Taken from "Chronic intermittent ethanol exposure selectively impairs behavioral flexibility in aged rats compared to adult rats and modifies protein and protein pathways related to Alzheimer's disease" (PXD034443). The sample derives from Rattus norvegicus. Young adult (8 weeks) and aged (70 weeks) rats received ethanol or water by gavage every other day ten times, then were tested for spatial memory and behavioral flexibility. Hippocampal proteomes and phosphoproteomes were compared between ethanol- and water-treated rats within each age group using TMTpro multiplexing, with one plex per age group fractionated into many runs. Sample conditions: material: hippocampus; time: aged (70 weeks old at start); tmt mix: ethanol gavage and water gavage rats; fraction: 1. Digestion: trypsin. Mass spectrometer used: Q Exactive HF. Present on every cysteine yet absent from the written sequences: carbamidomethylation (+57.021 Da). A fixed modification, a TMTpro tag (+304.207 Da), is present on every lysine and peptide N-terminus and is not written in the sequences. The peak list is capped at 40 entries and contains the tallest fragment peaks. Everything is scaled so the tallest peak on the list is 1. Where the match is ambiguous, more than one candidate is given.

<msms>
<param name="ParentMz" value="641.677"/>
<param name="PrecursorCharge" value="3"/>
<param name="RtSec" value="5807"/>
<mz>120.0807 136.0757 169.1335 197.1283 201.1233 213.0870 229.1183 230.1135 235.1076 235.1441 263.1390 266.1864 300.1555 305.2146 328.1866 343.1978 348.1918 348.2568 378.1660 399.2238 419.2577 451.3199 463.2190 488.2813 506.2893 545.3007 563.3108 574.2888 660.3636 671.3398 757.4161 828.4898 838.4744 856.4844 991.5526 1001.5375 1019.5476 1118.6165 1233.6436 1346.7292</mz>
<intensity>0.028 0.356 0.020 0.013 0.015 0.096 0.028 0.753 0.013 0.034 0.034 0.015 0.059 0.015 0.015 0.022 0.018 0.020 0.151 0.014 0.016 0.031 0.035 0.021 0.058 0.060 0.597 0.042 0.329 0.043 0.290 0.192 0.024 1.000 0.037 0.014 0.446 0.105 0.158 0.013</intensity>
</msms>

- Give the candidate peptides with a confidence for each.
  GGSGPPVYVDLAYIPN [0.99]

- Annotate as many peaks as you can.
  * 230.1135 = y2
* 343.1978 = y3
* 419.2577 = b2
* 506.2893 = b3
* 563.3108 = b4
* 660.3636 = b5
* 757.4161 = b6
* 856.4844 = b7
* 1019.5476 = b8
* 1118.6165 = b9
* 1233.6436 = b10
* 1346.7292 = b11
* 213.0870 = y2-NH3
* 488.2813 = b3-H2O
* 545.3007 = b4-H2O
* 838.4744 = b7-H2O
* 1001.5375 = b8-H2O
* 828.4898 = a7
* 991.5526 = a8
* 169.1335 = PV-CO internal
* 197.1283 = PV internal
* 201.1233 = DL-CO internal
* 229.1183 = DL internal
* 235.1076 = AY internal
* 235.1441 = VY-CO internal
* 263.1390 = VY internal
* 300.1555 = DLA internal
* 328.1866 = VDL internal
* 348.1918 = LAY internal
* 378.1660 = YVD internal
* 399.2238 = VDLA internal
* 463.2190 = DLAY internal
* 574.2888 = PVYVD internal
* 671.3398 = PPVYVD internal
* 136.0757 = Y immonium
* 305.2146 = tag ion

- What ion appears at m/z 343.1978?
  Assignment for m/z 343.1978: y3, i.e. the last 3 residues (IPN), charge 1+.

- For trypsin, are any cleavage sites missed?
  No, none.

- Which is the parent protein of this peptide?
  Microtubule-associated protein 1A (Map1a, P34926), residues 2656 to 2671.